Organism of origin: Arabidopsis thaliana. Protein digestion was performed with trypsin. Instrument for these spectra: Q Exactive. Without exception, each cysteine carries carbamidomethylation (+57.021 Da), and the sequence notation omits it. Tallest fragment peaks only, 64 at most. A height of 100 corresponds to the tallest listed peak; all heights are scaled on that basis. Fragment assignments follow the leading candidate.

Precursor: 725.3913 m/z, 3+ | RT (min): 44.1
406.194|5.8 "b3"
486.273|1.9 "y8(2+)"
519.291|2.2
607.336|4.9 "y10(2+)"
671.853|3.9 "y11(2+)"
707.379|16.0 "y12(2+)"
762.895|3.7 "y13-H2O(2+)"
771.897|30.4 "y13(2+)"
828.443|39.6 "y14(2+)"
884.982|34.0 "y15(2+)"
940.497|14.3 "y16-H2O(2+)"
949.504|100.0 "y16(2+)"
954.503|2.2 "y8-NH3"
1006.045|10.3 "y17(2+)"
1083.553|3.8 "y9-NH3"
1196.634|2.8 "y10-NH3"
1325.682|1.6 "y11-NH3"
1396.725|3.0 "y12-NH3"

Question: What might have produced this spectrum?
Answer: YIELLEAEIEELNRQVGR (0.99)

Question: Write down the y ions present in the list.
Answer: y8, y10, y11, y12, y13, y14, y15, y16 and y17.